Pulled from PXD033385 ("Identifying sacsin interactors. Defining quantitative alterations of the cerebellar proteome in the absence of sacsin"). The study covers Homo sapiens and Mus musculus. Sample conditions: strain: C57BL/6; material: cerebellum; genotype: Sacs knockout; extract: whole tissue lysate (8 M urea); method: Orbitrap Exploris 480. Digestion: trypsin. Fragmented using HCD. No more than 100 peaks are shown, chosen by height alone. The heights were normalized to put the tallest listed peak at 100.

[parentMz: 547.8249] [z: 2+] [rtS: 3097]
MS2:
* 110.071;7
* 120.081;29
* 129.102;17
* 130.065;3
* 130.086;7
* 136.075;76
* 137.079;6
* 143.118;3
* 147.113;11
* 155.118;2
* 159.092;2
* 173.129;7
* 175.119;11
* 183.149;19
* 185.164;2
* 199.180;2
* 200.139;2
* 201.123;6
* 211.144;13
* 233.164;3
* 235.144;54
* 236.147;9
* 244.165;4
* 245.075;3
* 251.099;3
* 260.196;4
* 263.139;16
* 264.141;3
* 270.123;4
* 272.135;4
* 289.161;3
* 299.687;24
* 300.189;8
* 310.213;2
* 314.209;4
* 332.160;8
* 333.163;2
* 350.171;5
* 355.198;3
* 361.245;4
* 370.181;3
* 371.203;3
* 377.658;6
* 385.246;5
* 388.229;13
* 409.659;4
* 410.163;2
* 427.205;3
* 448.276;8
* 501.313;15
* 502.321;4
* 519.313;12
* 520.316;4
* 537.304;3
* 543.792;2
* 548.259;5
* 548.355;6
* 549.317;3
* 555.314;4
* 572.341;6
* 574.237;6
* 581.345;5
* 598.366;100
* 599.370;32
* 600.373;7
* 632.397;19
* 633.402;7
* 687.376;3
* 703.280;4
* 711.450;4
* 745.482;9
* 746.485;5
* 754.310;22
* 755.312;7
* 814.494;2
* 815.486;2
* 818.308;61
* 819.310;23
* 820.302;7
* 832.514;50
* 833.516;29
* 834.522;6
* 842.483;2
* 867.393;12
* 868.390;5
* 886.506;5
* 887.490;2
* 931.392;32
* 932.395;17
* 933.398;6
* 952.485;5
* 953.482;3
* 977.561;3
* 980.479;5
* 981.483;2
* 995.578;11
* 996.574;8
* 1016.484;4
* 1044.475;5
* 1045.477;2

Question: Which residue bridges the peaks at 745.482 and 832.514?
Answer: The residue matching the gap of 87.032 is serine (S), residue mass 87.032.

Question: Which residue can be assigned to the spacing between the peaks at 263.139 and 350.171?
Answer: The observed gap, 87.032, agrees with the residue mass of serine (S), 87.032.

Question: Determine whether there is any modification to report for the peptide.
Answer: The answer is no.

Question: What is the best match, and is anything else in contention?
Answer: VYSILASTLK
Estimated confidence: 0.99

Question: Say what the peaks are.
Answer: {"129.102": "y1-H2O+", "130.086": "y1-NH3+", "136.075": "imm. Y", "137.079": "imm. Y isotope", "147.113": "y1+", "235.144": "a2+", "236.147": "a2+ isotope", "260.196": "y2+", "263.139": "b2+", "264.141": "b2+ isotope", "314.209": "int(SIL)", "332.160": "b3-H2O+", "333.163": "b3-H2O+ isotope", "350.171": "b3+", "361.245": "y3+", "385.246": "int(SILA)", "448.276": "y4+", "519.313": "y5+", "520.316": "y5+ isotope", "632.397": "y6+", "633.402": "y6+ isotope", "745.482": "y7+", "746.485": "y7+ isotope", "815.486": "y8-NH3+", "832.514": "y8+", "833.516": "y8+ isotope", "834.522": "y8+ 2nd isotope", "977.561": "y9-H2O+", "995.578": "y9+", "996.574": "y9+ isotope"}

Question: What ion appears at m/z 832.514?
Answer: The peak at m/z 832.514 is y8+: the last 8 residues (SILASTLK), charge 1+.

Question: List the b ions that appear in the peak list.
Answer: b2 and b3.

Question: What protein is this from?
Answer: WD repeat-containing protein 1 (Wdr1, O88342, Mus musculus), residues 471 to 480.

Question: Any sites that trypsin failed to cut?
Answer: There are none.